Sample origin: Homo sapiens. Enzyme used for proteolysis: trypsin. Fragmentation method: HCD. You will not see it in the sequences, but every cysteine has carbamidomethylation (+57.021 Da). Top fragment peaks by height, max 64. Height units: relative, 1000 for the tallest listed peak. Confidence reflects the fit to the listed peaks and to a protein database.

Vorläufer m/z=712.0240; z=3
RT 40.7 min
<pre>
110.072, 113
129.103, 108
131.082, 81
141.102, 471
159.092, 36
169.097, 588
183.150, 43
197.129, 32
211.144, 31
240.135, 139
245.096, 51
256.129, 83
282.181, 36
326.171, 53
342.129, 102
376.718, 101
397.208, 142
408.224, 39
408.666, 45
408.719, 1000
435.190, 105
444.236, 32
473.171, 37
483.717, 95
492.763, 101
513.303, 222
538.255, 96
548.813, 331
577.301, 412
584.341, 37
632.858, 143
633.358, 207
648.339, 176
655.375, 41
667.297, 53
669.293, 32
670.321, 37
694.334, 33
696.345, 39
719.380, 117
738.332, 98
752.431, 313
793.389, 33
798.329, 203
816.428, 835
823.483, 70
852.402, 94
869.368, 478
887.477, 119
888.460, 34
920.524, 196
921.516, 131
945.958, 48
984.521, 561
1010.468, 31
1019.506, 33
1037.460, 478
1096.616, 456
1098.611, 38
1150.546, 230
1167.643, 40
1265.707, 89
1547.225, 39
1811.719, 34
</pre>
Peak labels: 129.103 is y1-H2O, 141.102 is internal AP-CO, 169.097 is internal AP, 183.150 is internal LP-CO, 197.129 is internal PV, 211.144 is internal LP, 240.135 is internal APA, 245.096 is internal PM(ox), 282.181 is internal PAL, 326.171 is internal EPV, 342.129 is internal PDE, 376.718 is y8-CH4SO^2, 397.208 is internal PVEA, 408.224 is internal PAPAA, 408.719 is y8^2, 444.236 is y9^2, 473.171 is b4, 492.763 is y10^2, 513.303 is y5-CH4SO, 538.255 is internal PDEPV, 577.301 is y5, 584.341 is y6-CH4SO, 648.339 is y6, 655.375 is y7-CH4SO, 667.297 is internal PDEPVE, 669.293 is b6, 719.380 is y7, 752.431 is y8-CH4SO, 798.329 is b7, 816.428 is y8, 869.368 is b8, 920.524 is y10-CH4SO, 984.521 is y10, 1037.460 is b10, 1150.546 is b11
Ranked matches:
1. MPDEPVEAPALPAPAAPM(ox)VSK: almost certain, 99%
Mods: oxidation on M18 | Elemental formula: C94H152N22O30S2 | Theoretical neutral mass: 2133.0486 Da | Precursor mass error: +0.7 ppm | Explained intensity: 74% | Bond coverage: 11 of 20 | Protein match: Bromodomain-containing protein 3 (BRD3, Q15059) | Taxon: Homo sapiens | Observed mass: 2133.050 Da | Stretches of unproven order: M1-E4, P5-V6, P9-A10, P17-K21